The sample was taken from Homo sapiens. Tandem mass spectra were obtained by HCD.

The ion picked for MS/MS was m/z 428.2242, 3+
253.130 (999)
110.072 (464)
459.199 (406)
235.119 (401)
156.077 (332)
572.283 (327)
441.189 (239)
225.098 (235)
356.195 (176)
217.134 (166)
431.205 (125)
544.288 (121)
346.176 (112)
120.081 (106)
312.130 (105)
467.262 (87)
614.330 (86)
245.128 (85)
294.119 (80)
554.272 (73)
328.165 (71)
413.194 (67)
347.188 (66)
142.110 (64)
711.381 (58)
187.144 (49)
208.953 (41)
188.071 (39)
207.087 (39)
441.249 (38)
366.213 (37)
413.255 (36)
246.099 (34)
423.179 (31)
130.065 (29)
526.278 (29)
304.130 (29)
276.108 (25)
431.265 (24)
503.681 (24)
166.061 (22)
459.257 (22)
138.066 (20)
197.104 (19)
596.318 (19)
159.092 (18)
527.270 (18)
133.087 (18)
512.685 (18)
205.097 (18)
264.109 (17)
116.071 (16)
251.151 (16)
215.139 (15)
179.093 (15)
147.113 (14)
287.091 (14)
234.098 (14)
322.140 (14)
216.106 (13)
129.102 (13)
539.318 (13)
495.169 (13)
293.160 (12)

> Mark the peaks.
y1 (156.077), y2 (253.130), y3 (366.213), y4 (467.262), y5 (614.330), y6 (711.381), y6^2 (356.195), b2 (225.098), b3 (312.130), b4 (459.199), b5 (572.283), y1-18 (138.066), y2-18 (235.119), y5-18 (596.318), y6-18^2 (347.188), b2-18 (207.087), b3-18 (294.119), b4-18 (441.189), b5-18 (554.272), a2 (197.104), a4 (431.205), a5 (544.288), internal TI-28 (187.144), internal TI (215.139), internal PF-28 (217.134), internal PF (245.128), internal SSF-18 (304.130), internal SSF (322.140), internal PFT-18 (328.165), internal PFT (346.176), internal LPFT (459.257), immonium H (110.072), immonium F (120.081)

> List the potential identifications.
HSSFLPFTIPH 0.99

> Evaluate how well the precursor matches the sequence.
Computed m/z 428.2241, giving +0.1 ppm error.